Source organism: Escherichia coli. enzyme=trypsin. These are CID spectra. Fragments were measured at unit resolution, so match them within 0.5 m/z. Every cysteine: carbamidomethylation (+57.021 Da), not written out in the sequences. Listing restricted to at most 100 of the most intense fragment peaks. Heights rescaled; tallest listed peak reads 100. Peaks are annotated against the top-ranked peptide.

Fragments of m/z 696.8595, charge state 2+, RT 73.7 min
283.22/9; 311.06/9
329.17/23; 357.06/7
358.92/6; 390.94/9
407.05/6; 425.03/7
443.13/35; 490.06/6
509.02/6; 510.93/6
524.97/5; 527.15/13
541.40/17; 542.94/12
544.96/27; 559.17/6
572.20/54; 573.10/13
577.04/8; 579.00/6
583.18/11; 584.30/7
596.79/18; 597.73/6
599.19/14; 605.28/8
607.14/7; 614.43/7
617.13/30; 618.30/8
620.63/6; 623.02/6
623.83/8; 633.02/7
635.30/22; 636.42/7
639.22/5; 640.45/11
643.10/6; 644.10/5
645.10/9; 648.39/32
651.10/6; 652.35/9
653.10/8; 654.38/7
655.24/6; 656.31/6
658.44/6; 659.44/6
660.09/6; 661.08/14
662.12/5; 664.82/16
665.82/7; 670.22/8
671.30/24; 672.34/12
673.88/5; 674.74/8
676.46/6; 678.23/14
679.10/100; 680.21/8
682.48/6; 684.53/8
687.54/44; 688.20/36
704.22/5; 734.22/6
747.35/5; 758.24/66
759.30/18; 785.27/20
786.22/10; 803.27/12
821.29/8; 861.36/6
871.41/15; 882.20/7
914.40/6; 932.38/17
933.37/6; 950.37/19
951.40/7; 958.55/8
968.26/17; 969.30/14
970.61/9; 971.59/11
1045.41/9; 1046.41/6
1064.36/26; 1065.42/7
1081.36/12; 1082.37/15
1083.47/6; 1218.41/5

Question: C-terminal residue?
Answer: The residue is arginine (R).

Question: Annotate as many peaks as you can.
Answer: y3 +PGR = 329.17; y4 +N = 443.13; y5 +E = 572.20; y6 +V = 671.30; y7 +S = 758.24; y8 +I = 871.41; y9 +S = 958.55; y10 +S = 1045.41; y11^2+ +F = 596.79; b6 = 635.30; b8 +SV = 821.29; b9 +E = 950.37; b10 +N = 1064.36; y3-H2O = 311.06; b7-H2O = 704.22; b8-H2O = 803.27; b9-H2O = 932.38; precursor-H2O^2+ = 687.54; y5 isotope = 573.10; b6 isotope = 636.42; y6 isotope = 672.34; y7 isotope = 759.30; b9-H2O isotope = 933.37; b9 isotope = 951.40; b10 isotope = 1065.42

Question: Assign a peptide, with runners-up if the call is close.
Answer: SLFSSISVENPGR
Match confidence: high